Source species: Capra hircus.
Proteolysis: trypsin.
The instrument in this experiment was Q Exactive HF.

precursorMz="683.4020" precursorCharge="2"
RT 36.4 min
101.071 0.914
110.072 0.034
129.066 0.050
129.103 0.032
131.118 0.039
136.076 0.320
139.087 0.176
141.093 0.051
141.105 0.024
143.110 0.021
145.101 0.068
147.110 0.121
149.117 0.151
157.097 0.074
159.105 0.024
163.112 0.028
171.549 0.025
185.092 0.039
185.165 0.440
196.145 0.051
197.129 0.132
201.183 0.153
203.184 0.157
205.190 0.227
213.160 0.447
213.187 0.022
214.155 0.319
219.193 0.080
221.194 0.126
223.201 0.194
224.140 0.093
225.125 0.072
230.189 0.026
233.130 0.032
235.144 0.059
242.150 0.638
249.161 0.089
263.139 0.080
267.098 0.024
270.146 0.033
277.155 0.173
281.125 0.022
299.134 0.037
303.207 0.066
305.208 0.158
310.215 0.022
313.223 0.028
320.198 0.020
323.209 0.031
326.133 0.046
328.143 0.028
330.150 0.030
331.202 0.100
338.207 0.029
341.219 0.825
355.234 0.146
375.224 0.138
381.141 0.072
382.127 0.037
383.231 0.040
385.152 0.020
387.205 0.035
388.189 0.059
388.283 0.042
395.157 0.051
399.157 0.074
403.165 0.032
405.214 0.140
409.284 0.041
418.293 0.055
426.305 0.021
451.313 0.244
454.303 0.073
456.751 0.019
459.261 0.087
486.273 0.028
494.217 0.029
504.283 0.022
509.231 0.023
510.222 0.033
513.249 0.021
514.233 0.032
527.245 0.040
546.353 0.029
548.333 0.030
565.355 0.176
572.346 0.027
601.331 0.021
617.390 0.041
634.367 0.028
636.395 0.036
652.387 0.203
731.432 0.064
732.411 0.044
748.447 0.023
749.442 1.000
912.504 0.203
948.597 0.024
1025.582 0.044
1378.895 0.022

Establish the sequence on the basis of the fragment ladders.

The 2+ precursor at m/z 683.4020 corresponds to a neutral mass of 1364.789 Da.

y-ion series, C-terminus onward, starting at 19.018 (water plus a proton):
y1 451.313: +432.295 = K(+304.21)
y2 565.355: +114.042 = N
y3 652.387: +87.032 = S
y4 749.442: +97.055 = P
y5 912.504: +163.062 = Y
y6 1025.582: +113.078 = L/I
Last y -> MH+ (whole peptide): 340.21 = a gap, not read here

b ions: N-terminus first, starting mass one proton (1.007):
b2 213.160: +212.153 = a gap (could be L/I + V, in either order)
b3 341.219: +128.059 = Q
b4 454.303: +113.084 = L/I

Reading, N- to C-terminus: <gap 212.153>QLYPSNK[+304.2054] (unresolved stretches are given as masses). L stands for leucine or isoleucine, which have the same mass.

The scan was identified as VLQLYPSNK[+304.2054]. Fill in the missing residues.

212.153: VL, 212.152 by calculation
Its calculated mass is 1364.797 Da, and the precursor gives 1364.789.

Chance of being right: 99%
Ions assigned: immonium Q (101.071); immonium Y (136.076); a2 (185.165); b2 (213.160); int(PSN-H2O) (281.125); int(PSN) (299.134); a3 (313.223); b3-H2O (323.209); b3 (341.219); int(LQL) (355.234); y4²⁺ (375.224); a4 (426.305); y1 (451.313); b4 (454.303); y5²⁺ (456.751); y6-H2O²⁺ (504.283); y2-NH3 (548.333); y2 (565.355); y3-H2O (634.367); y3 (652.387); y4-H2O (731.432); y4-NH3 (732.411); y4 (749.442); y5 (912.504); y6 (1025.582)